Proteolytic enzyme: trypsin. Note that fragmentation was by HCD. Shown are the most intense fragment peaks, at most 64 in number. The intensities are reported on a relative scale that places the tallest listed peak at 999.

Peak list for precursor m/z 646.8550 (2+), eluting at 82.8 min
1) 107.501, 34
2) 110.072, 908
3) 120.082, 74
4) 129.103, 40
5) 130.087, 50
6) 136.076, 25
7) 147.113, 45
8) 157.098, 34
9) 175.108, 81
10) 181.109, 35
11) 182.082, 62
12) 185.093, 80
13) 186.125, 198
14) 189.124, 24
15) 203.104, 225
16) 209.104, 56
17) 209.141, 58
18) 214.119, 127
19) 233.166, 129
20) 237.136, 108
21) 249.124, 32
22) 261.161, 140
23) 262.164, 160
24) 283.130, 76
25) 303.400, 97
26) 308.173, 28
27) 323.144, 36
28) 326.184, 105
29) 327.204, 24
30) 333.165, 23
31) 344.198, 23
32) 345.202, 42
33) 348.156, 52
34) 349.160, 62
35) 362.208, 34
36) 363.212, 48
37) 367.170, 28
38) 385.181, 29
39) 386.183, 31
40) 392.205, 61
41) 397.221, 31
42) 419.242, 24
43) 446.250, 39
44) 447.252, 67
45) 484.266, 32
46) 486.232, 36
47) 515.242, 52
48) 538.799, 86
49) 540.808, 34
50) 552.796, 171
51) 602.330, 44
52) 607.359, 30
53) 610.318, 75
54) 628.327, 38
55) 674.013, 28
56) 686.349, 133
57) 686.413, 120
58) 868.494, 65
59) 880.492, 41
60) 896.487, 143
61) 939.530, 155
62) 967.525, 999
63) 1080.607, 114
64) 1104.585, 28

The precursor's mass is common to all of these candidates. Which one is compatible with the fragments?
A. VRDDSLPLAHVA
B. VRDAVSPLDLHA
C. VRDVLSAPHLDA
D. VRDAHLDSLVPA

Answer: A
b and y ions matched to peaks: 13 for A, 1 for B, 1 for C and 1 for D.

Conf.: confident, 99%
Peaks accounted for:
* 110.072 = imm. H
* 181.109 = internal AH-CO
* 189.124 = y2
* 209.104 = internal AH
* 209.141 = internal HV-CO
* 237.136 = internal HV
* 308.173 = y3-H2O
* 326.184 = y3
* 392.205 = b7++
* 397.221 = y4
* 419.242 = internal PLAH
* 484.266 = b9++
* 486.232 = b4
* 552.796 = b10++
* 602.330 = b11++
* 607.359 = y6
* 686.349 = b6
* 868.494 = a8
* 896.487 = b8
* 939.530 = a9
* 967.525 = b9
* 1104.585 = b10